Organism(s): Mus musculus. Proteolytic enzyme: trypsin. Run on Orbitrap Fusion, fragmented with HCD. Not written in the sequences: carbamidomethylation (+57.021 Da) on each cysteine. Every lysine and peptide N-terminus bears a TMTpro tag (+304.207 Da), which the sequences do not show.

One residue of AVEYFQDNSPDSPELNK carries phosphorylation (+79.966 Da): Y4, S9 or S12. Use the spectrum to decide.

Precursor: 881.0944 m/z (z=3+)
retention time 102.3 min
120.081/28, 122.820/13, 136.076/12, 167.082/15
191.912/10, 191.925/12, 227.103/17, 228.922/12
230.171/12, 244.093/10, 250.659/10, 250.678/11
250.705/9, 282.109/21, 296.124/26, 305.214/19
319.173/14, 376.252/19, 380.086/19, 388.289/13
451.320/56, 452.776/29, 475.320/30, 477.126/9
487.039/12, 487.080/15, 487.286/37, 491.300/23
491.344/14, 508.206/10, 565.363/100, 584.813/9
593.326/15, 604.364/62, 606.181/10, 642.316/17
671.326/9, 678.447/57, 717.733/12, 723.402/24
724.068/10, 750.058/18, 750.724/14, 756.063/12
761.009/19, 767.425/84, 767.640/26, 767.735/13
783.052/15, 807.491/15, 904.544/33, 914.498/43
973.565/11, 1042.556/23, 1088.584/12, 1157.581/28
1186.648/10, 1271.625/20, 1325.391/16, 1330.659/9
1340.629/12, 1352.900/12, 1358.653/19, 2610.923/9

With the modification at S12, the peptide reads AVEYFQDNSPDS[Phospho]PELNK. S12, not S9, is consistent with y8++ at 642.316 and b9 at 1358.653. Ion(s) b4 at 767.425, b5 at 914.498 and b7 at 1157.581: match for S12, no match for Y4.

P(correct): 99%
Explained peaks:
mz,ion
451.32,y1 +K
565.36,y2 +N
678.45,y3 +L
807.49,y4 +E
904.54,y5 +P
452.78,y5++
642.32,y8++ +PDS[Phospho]
376.25,b1 +A
475.32,b2 +V
604.36,b3 +E
767.43,b4 +Y
914.50,b5 +F
1042.56,b6 +Q
1157.58,b7 +D
1271.63,b8 +N
1358.65,b9 +S
973.57,y6-H3PO4
487.29,y6-H3PO4++
1088.58,y7-H3PO4
593.33,y8-H3PO4++
1330.66,a9
227.10,int PE
244.09,int QD
380.09,int PDS[Phospho]
606.18,int PDS[Phospho]PE
120.08,imm(F)
136.08,imm(Y)
305.21,tag ion